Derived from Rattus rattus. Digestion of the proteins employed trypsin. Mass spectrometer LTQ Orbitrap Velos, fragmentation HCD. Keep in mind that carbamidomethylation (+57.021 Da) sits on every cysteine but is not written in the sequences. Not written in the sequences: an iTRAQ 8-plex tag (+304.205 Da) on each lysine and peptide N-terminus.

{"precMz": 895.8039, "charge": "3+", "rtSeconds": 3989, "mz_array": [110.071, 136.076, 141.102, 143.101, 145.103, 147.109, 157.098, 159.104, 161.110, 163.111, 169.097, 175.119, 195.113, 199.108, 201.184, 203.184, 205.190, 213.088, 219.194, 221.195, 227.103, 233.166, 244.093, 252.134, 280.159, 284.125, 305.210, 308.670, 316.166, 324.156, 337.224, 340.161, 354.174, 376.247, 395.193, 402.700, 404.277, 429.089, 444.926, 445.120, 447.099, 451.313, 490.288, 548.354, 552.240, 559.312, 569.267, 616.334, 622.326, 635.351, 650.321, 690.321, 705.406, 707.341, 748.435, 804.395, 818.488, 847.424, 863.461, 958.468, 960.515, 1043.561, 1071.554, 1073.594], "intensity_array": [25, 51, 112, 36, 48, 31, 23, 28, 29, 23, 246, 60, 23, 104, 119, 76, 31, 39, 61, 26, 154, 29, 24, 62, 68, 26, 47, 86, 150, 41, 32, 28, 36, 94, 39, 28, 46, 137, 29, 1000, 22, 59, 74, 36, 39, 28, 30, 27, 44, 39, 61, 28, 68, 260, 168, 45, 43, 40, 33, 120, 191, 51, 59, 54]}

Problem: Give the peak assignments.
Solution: y4 548.35, y6 +AE 748.44, y7 +D 863.46, y8 +P 960.52, y9 +L 1073.59, b1 +A 376.25, b2 +N 490.29, b3 +C 650.32, b4 +G 707.34, b5 +P 804.40, b7 +PG 958.47, b8 +L 1071.55, b4-NH3 690.32, a3 622.33, a8 1043.56, int(GPP) 252.13, int(PDA) 284.13, int(PAF) 316.17, int(PEP) 324.16, int(PEPA) 395.19, int(PDAER) 569.27, intact tag 305.21

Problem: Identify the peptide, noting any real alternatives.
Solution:
1. ANCGPPGLPEPAFLPDAERFLI (confidence 0.99)

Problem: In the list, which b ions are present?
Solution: b1, b2, b3, b4, b5, b7 and b8.

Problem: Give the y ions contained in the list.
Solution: y4, y6, y7, y8 and y9.

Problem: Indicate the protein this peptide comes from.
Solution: Centrosomal protein 170B (Cep170b, D4A1G8, Rattus norvegicus), residues 1554 to 1575.